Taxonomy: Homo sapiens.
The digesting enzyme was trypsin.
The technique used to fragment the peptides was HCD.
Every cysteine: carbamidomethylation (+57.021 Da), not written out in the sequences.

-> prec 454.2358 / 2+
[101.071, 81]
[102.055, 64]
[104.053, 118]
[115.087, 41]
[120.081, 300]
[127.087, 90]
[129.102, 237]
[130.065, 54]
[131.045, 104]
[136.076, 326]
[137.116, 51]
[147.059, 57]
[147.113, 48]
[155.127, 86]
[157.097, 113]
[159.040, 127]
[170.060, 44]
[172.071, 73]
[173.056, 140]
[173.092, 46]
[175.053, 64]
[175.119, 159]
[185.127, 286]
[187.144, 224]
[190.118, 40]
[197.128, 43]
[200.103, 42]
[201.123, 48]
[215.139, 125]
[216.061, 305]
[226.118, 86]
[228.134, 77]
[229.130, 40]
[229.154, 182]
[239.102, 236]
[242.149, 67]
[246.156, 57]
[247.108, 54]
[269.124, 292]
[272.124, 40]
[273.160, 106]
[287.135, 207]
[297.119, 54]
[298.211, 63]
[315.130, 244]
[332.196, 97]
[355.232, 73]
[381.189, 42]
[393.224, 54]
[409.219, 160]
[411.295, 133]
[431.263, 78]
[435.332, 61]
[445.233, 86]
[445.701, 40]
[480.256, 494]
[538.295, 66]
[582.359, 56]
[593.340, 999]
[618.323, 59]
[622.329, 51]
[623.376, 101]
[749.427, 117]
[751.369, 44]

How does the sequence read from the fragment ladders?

In neutral form, the 2+ precursor at m/z 454.2358 has a mass of 906.457 Da.

y series (read from the C-terminus; start 19.018, water plus a proton):
y1 175.119: +156.101 = R
y2 246.156: +71.037 = A
y3 409.219: +163.063 = Y
y4 480.256: +71.037 = A
y5 593.340: +113.084 = L/I
y ion 749.427: +156.087 = a gap that fits R, or G + V (order open)
Going from the last y ion to the whole peptide (MH+): 158.04 = D with the terminal +43.01

b-ion ladder, read starting at the N-terminus, from a single proton (1.007):
b1 159.040: +158.033 = D with the terminal +43.01
b2 216.061: +57.021 = G
b3 315.130: +99.069 = V

So the match is [Carbamyl]-DGVLAYAR, and its mass works out to 906.456 Da. Note that the steps do not separate L from I.

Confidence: 99%
Ion assignments: 175.119 (y1); 246.156 (y2); 409.219 (y3); 480.256 (y4); 593.340 (y5); 749.427 (y7); 159.040 (b1); 216.061 (b2); 315.130 (b3); 229.130 (y2-NH3); 297.119 (b3-H2O); 131.045 (a1); 287.135 (a3); 445.233 (p-H2O^2); 129.102 (GV-CO internal); 157.097 (GV internal); 185.127 (LA internal); 136.076 (Imm-Y)